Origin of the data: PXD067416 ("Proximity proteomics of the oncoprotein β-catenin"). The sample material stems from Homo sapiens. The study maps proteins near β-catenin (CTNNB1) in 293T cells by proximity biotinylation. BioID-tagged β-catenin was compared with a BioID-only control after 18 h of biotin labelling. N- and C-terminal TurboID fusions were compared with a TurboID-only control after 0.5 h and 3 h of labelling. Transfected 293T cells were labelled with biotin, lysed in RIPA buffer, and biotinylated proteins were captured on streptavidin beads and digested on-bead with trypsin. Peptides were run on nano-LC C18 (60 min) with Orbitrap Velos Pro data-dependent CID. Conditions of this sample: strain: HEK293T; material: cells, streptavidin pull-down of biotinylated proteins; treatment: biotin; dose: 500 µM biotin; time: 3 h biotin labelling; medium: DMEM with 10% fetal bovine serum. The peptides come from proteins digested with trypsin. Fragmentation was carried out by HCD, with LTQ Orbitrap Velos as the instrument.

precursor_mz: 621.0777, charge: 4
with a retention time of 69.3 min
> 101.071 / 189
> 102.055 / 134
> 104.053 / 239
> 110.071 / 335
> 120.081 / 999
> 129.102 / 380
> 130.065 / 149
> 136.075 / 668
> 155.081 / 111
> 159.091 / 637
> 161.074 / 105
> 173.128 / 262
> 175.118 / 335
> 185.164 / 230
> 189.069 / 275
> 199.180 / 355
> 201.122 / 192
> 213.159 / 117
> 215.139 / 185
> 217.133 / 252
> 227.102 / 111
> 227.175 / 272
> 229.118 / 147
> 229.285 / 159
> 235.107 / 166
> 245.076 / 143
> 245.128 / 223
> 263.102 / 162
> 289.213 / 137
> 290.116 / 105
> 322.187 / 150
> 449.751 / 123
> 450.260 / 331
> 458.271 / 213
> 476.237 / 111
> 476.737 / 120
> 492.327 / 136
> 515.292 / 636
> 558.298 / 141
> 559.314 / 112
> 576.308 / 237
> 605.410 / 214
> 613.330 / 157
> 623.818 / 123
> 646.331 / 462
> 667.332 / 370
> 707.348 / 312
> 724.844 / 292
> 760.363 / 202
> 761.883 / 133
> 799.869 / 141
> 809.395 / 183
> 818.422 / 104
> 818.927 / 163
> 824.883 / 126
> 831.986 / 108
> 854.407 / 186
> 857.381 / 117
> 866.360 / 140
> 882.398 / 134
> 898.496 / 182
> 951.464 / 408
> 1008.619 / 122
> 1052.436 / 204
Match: HKIIILDEADSMTDGAQQALRR 0.98
Modifications: none | Theoretical neutral mass: 2480.2806 Da | Bonds covered: 12 of 21 | Order not shown by the fragments: H1-I4, T13-D14, G15-Q17, Q18-R21
Fragment matches: 101.071: imm(Q), 102.055: imm(E), 104.053: imm(M), 110.071: imm(H), 175.118: y1, 215.139: y5+++, 450.260: y8++, 492.327: b4, 558.298: y10++, 605.410: b5, 623.818: y11++, 667.332: y12++, 724.844: y13++, 760.363: y14++, 824.883: y15++, 882.398: y16++